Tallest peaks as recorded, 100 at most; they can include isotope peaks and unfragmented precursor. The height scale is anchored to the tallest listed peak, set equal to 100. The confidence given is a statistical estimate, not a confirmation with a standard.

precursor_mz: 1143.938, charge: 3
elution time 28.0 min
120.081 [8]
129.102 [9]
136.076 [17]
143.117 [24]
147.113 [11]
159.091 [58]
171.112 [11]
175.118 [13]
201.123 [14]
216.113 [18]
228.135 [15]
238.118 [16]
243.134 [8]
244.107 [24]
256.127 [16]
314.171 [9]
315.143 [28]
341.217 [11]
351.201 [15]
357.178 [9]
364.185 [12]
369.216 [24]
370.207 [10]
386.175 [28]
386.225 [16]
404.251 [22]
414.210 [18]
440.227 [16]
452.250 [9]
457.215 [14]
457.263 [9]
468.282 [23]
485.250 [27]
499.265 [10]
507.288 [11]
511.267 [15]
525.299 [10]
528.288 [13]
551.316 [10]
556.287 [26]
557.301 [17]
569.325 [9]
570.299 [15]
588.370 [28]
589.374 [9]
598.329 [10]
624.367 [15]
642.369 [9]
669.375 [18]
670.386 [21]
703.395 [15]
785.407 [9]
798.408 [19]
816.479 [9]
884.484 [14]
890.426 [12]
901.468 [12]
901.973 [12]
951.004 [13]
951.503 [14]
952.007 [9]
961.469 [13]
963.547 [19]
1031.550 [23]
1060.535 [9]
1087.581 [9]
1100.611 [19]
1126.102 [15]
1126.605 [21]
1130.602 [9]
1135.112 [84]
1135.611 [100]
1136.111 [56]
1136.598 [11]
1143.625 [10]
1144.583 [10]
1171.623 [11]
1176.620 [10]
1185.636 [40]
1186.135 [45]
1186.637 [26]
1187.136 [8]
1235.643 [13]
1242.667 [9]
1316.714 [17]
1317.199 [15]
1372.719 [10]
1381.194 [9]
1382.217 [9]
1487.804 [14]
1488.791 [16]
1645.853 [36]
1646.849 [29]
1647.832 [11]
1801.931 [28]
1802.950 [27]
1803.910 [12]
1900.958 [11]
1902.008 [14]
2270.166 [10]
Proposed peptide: AVGWAALEYVTPGTIVGVGTGSTAAHFIDALGSIK
Estimated confidence: high, 99%
Modified residues: none
Elemental formula: C157H245N39O47
Monoisotopic mass: 3428.7980 Da
Fragment assignments: 120.081: F immonium, 129.102: y1-H2O, 136.076: Y immonium, 143.117: a2, 147.113: y1, 159.091: W immonium, 171.112: b2, 201.123: internal-VT, 216.113: internal-GW-CO, 228.135: b3, 238.118: internal-TPG-H2O, 243.134: internal-LE, 244.107: internal-GW, 256.127: internal-TPG, 314.171: internal-ALE, 315.143: internal-GWA, 357.178: internal-TPGT, 364.185: internal-YVT, 404.251: y4, 414.210: b4, 468.282: internal-PGTIV, 485.250: b5, 525.299: internal-PGTIVG, 528.288: a6, 556.287: b6, 588.370: y6, 589.374: y6 iso1, 669.375: b7, 703.395: y7, 798.408: b8, 816.479: y8, 901.468: y19^2, 901.973: y19^2 iso1, 951.004: y20^2, 951.503: y20^2 iso1, 952.007: y20^2 iso2, 961.469: b9, 963.547: y9, 1060.535: b10, 1100.611: y10, 1126.102: y24-H2O^2, 1126.605: y24-H2O^2 iso1, 1135.112: y24^2, 1135.611: y24^2 iso1, 1136.111: y24^2 iso2, 1171.623: y11, 1176.620: y25-H2O^2, 1185.636: y25^2, 1186.135: y25^2 iso1, 1186.637: y25^2 iso2, 1187.136: y25^2 iso3, 1242.667: y12, 1316.714: y27^2, 1372.719: y28-NH3^2, 1381.194: y28^2, 1487.804: y15, 1645.853: y17, 1646.849: y17 iso1, 1801.931: y19, 1802.950: y19 iso1

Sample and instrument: The sample was digested using trypsin. The mass spectrometer used was Q Exactive HF, with HCD as the fragmentation method.